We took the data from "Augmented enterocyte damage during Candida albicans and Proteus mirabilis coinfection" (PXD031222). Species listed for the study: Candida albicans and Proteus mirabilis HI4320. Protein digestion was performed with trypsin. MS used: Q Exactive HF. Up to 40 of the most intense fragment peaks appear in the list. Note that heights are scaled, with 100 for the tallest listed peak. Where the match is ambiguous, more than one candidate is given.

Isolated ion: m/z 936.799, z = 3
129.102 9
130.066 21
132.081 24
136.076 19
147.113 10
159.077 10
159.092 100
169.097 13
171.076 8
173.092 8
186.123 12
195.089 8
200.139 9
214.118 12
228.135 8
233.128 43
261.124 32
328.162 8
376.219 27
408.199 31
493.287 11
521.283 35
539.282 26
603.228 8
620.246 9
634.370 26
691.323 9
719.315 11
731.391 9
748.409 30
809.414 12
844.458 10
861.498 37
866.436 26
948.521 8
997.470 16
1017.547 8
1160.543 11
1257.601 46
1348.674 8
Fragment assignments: 147.113 y1+ +K, 376.219 y4+ +GAT, 539.282 y5+ +Y, 809.414 y8+ +GNV, 866.436 y9+ +G, 997.470 y10+ +M, 1160.543 y11+ +Y, 1257.601 y12+ +P, 214.118 b2+ +NV, 408.199 b4+ +GH, 521.283 b5+ +I, 634.370 b6+ +I, 748.409 b7+ +N, 861.498 b8+ +I, 948.521 b9+ +S, 129.102 y1-H2O+, 844.458 b8-NH3+, 1017.547 b10-H2O+, 1348.674 b14-NH3+, 186.123 a2+, 493.287 a5+, 159.077 int. AS, 173.092 int. TA, 195.089 int. GH, 200.139 int. IN-CO, 228.135 int. IN, 233.128 int. PY-CO, 261.124 int. PY, 328.162 int. GGNV, 620.246 int. PYMGGN, 136.076 immonium Y, 159.092 immonium W
Sequences that fit:
  NVGHIINISSTAASWPYMGGNVYGATK | 0.99
Modifications: none
Bonds covered: 15 of 26
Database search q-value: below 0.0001
Source protein: NADP-dependent L-serine/L-allo-threonine dehydrogenase (ydfG, B4EVX9)
Location: 125-151
Taxon: Proteus mirabilis
Order not shown by the fragments: N1-V2, G3-H4, S10-W15, G20-V22, G24-T26